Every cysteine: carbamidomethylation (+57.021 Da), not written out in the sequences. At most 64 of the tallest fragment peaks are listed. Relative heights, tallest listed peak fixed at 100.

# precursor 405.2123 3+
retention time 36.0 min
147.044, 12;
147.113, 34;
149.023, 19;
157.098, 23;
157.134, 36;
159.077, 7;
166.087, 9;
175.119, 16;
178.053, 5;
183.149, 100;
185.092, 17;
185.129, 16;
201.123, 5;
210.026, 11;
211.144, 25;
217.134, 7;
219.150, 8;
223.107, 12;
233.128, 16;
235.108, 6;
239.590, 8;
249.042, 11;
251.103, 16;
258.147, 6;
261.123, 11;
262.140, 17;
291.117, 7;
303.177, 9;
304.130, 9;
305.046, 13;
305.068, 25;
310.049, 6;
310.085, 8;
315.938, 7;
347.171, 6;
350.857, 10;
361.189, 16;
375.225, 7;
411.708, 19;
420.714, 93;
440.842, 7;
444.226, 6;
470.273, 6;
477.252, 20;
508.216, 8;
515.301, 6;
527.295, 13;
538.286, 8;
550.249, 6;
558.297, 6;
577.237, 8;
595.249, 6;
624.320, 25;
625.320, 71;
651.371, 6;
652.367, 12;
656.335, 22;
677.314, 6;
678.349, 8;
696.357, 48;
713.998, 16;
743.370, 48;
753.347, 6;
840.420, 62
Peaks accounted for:
m/z 420.714: y8²⁺
m/z 840.420: y8
m/z 743.370: y7
m/z 147.113: y1
m/z 656.335: y6
m/z 477.252: y9²⁺
m/z 411.708: y8-H2O²⁺
m/z 233.128: a2
m/z 527.295: y5
m/z 261.123: b2
m/z 350.857: y10³⁺
m/z 508.216: int(PSEGH)
m/z 595.249: int(PSEGHS)
m/z 558.297: b5
m/z 470.273: y4
Putative peptide: YPLPSEGHSVK
Posterior probability: 99%
Modifications: none
Molecular formula: C55H84N14O17
Theoretical neutral mass: 1212.6139 Da
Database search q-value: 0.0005

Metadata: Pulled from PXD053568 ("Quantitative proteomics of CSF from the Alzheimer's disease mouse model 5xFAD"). The specimen is from Mus musculus. Sample details: material: cerebrospinal fluid. enzyme=trypsin. Acquired on Q Exactive HF with HCD.